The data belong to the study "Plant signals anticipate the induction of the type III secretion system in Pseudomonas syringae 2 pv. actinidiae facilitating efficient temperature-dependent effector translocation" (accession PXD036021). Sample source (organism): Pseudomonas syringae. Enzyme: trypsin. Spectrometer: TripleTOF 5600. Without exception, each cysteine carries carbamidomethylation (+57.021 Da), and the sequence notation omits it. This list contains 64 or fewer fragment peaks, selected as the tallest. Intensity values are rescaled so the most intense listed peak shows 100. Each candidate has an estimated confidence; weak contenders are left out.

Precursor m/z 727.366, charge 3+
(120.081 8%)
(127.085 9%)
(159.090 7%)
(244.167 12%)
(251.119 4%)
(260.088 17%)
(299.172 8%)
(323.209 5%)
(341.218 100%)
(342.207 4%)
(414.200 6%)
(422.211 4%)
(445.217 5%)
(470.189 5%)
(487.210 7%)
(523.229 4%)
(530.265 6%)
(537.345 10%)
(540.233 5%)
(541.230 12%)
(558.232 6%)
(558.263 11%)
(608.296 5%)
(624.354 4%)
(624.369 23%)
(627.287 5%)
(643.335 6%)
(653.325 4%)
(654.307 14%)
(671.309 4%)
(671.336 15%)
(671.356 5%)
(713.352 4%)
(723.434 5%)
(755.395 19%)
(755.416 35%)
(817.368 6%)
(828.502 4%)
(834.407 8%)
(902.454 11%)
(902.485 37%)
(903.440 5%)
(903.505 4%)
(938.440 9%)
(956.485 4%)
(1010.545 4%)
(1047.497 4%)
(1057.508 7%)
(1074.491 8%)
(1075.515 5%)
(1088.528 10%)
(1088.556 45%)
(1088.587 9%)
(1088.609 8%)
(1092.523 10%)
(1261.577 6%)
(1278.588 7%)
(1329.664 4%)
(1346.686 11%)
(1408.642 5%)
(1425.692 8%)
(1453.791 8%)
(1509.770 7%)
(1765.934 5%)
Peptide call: SGDINAIYNKW[Oxidation]FMSPVPPK
Certainty: 99%
Alternative assignments: none in contention
Taxon: Pseudomonas syringae | Observed mass: 2179.076 Da | Residues whose order the peaks leave open: S1-D3, I4-N5, N9-W11, P15-V16, P18-K19
What each peak is: 120.081 imm F, 159.090 imm W, 244.167 y2, 260.088 b3, 299.172 int INA, 323.209 y3-18, 341.218 y3, 414.200 int DINA, 470.189 b5-17, 487.210 b5, 530.265 b10-17^2+, 537.345 y5, 540.233 b6-18, 541.230 b6-17, 558.263 b6, 624.369 y6, 653.325 b7-18, 654.307 b7-17, 671.336 b7, 713.352 b12^2+, 755.395 y12^2+, 755.416 y7, 817.368 b8-17, 834.407 b8, 902.485 y8, 1261.577 b11-17, 1278.588 b11, 1329.664 y11-17, 1346.686 y11, 1408.642 b12-17, 1425.692 b12, 1509.770 y12